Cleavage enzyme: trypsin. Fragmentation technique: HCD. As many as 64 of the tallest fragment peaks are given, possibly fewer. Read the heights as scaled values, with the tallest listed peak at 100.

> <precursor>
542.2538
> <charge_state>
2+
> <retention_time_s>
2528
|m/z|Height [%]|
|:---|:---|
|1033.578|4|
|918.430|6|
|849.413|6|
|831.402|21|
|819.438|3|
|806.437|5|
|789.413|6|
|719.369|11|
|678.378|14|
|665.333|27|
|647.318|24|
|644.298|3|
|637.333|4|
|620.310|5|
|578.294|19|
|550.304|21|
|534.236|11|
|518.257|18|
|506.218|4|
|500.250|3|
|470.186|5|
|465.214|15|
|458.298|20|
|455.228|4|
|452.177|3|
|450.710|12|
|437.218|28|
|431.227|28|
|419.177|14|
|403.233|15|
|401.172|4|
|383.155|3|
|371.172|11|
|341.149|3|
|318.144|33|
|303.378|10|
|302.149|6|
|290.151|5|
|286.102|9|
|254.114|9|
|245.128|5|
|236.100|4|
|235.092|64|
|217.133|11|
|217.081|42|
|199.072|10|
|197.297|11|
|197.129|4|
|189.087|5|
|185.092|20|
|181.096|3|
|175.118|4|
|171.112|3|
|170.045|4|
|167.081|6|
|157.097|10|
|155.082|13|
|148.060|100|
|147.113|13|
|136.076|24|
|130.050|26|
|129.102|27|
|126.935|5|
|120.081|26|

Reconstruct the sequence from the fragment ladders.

Precursor neutral mass is 1082.493 Da (m/z 542.2538, charge state 2+).

The y ions, taken from the C-terminus, build up from water plus a proton (19.018):
y1 148.060: +129.042 = E
y2 235.092: +87.032 = S
y4 419.177: +184.085 = a gap that may be P + S (this step gives no order)
Spacing between the final y ion and MH+: 664.32 = an unassigned stretch

b-ion series, N-terminus onward, starting at 1.007 (a proton):
b2 245.128: +244.121 = a gap that may be F + P, or L/I + M (this step gives no order)
b3 302.149: +57.021 = G
b4 465.214: +163.065 = Y
b5 578.294: +113.080 = L/I
b6 665.333: +87.039 = S
b8 849.413: +184.080 = a gap that may be P + S (this step gives no order)
Subtracting water and the last b ion from MH+: 216.08 = a gap that may be D + T, or E + S (this step gives no order)

Partial sequence: <244.121>GYLS<184.080>SE. Leu and Ile weigh the same, so both are written L.

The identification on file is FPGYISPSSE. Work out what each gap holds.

FP accounts for the 244.121 gap (calc. 244.121).
PS accounts for the 184.080 gap (calc. 184.085).
Calculated mass 1082.492 Da; observed 1082.493 Da.

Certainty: 98%
Peak assignments: 120.081: imm(F) | 130.050: y_1-H2O | 136.076: imm(Y) | 148.060: y_1 | 155.082: int(PG) | 157.097: int(SP-CO) | 167.081: int(SP-H2O) | 185.092: int(SP) | 217.081: y_2-H2O | 217.133: a_2 | 235.092: y_2 | 245.128: b_2 | 302.149: b_3 | 318.144: int(PGY) | 401.172: y_4-H2O | 419.177: y_4 | 431.227: int(PGYI) | 437.218: a_4 | 465.214: b_4 | 518.257: int(PGYIS) | 550.304: a_5 | 578.294: b_5 | 637.333: a_6 | 647.318: b_6-H2O | 665.333: b_6 | 831.402: b_8-H2O | 849.413: b_8 | 918.430: b_9-H2O